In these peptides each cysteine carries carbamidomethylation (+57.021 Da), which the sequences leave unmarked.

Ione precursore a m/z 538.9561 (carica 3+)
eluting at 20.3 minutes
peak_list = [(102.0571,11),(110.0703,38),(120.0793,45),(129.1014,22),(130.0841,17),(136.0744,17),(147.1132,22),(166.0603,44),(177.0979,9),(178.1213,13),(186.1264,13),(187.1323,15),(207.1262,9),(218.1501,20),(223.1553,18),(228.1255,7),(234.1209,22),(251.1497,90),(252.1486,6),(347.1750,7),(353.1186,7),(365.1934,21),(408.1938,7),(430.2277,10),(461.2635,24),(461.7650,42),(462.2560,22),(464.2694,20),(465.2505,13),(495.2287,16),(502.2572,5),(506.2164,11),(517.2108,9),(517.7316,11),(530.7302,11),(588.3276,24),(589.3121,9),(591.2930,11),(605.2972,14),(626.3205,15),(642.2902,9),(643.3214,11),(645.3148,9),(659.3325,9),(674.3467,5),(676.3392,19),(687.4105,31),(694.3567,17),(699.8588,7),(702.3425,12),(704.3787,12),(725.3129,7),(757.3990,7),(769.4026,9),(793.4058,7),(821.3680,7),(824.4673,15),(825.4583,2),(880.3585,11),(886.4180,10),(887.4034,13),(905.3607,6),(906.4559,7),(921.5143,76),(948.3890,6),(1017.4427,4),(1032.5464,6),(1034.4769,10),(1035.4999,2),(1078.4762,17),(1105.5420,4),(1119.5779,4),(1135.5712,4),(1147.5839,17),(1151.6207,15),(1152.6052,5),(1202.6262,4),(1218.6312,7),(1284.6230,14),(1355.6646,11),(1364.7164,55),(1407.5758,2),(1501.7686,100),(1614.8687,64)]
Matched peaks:
147.1132: y1 +K
218.1501: y2 +A
588.3276: y5 +QEI
687.4105: y6 +V
824.4673: y7 +H
921.5143: y8 +P
461.2635: y8++
1151.6207: y10 +TE
1364.7164: y12 +NV
1501.7686: y13 +H
251.1497: b2 +IH
365.1934: b3 +N
464.2694: b4 +V
694.3567: b6 +TE
1284.6230: b11
129.1014: y1-H2O
130.0841: y1-NH3
1032.5464: y9-H2O
674.3467: y12-NH3++
676.3392: b6-H2O
223.1553: a2
1614.8687: parent
591.2930: internal-PHVQE
110.0703: H immonium
Candidate: IHNVTEPHVQEIAK - secure, 99%
Chemical formula: C71H115N21O22; Precursor mass error: -3.8 ppm; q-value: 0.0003; Precursor neutral mass: 1613.846 Da; Residues whose order the peaks leave open: T5-E6, Q10-E11

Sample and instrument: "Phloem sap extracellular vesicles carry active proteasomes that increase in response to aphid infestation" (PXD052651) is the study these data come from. Biological source: Cucumis melo var. momordica. Phloem sap EVs purified, processed by automated SP3 on carboxylate magnetic beads, trypsin digested; nanoLC C18 60 min gradient on TripleTOF 6600plus, data-dependent acquisition. Sample details: material: phloem sap extracellular vesicles. Enzymatic digestion was performed using trypsin. Mass spectrometer: TripleTOF 5600.